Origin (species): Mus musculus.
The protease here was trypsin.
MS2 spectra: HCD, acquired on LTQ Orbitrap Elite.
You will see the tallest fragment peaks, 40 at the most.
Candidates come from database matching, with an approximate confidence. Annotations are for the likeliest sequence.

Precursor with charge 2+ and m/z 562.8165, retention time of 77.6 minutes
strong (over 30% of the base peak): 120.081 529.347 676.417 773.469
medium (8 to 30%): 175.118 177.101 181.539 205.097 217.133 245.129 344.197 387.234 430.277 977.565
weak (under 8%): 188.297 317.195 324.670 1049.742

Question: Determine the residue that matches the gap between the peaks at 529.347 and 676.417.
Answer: The match is phenylalanine (F): gap 147.070, residue mass 147.068.

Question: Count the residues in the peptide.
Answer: The peptide is 10 residues long.

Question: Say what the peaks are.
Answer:
imm(F)	120.081
y1	175.118
a2	177.101
b2	205.097
internal-FP-CO	217.133
internal-FP	245.129
y3	317.195
internal-PFV	344.197
y7^2+	387.234
y4	430.277
y5	529.347
y6	676.417
y7	773.469
y9	977.565

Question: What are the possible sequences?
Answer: {"FGFPFVLAAR": "99%"}

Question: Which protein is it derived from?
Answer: 2-oxo-4-hydroxy-4-carboxy-5-ureidoimidazoline decarboxylase (Urad, Q283N4), residues 115 to 124.

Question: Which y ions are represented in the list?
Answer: y1, y3, y4, y5, y6, y7 and y9.

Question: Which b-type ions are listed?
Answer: b2.